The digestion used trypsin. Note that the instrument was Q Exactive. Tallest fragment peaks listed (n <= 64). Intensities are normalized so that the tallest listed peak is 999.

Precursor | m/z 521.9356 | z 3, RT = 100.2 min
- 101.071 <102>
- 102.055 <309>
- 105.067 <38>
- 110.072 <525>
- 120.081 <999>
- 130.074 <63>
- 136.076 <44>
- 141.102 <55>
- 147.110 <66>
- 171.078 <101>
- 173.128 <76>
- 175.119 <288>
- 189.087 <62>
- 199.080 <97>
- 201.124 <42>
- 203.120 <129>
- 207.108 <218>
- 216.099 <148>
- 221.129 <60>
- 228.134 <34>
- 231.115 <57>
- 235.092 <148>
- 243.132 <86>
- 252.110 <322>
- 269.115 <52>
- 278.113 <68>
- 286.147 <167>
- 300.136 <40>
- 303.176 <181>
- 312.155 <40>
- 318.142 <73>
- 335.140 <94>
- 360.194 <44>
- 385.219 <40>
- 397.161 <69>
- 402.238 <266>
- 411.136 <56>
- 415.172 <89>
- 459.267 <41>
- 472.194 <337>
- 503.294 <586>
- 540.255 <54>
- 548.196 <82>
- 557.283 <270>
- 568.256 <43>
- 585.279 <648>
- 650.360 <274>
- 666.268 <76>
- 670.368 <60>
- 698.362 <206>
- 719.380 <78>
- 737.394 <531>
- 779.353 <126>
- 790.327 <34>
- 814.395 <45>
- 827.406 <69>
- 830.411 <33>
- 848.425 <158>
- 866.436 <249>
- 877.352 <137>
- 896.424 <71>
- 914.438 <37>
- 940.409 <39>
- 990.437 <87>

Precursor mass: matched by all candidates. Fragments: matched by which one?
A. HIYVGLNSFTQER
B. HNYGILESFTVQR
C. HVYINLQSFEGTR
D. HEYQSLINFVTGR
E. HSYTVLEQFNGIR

The peptide is HNYGILESFTVQR (B).

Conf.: confident
Peaks accounted for: y1 +R 175.12, y2 +Q 303.18, y4 +TV 503.29, y5 +F 650.36, y6 +S 737.39, y7 +E 866.44, b2 +HN 252.11, b3 +Y 415.17, b4 +G 472.19, b5 +I 585.28, b6 +L 698.36, b7 +E 827.41, b8 +S 914.44, y3-17 385.22, y6-18 719.38, y6-18^2+ 360.19, y7-18 848.43, b3-18 397.16, b5-17 568.26, b8-18 896.42, a5 557.28, a6 670.37, TV-28 internal 173.13, TV internal 201.12, VQ internal 228.13, LE internal 243.13, NY internal 278.11, imm. Q 101.07, imm. E 102.06, imm. H 110.07, imm. F 120.08, imm. Y 136.08